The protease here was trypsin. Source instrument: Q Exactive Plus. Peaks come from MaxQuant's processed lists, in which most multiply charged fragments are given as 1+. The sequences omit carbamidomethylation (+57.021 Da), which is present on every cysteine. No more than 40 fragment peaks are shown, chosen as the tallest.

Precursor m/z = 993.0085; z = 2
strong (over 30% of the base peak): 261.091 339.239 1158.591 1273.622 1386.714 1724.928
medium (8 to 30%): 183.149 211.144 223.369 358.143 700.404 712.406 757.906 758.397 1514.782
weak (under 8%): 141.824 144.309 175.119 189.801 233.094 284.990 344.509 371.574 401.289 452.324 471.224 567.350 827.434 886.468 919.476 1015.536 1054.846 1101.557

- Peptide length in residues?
  19 amino acid residues.

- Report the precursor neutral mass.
  The m/z less the proton mass (1.00728), all multiplied by 2, is 1984.002 Da.

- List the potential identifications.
  #1 MEPIKIDGSQGEGGGQILR [0.99]

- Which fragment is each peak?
  y(1) at 175.12, internal-PI-CO at 183.15, internal-PI at 211.14, a(2) at 233.09, b(2) at 261.09, internal-PIK at 339.24, b(3) at 358.14, y(3) at 401.29, internal-PIKI at 452.32, b(4) at 471.22, internal-PIKID at 567.35, y(7) at 700.40, b(6) at 712.41, y(15)^2 at 757.91, b(7) at 827.43, y(9) at 886.47, y(11) at 1101.56, y(12) at 1158.59, y(13) at 1273.62, y(14) at 1386.71, y(15) at 1514.78, y(17) at 1724.93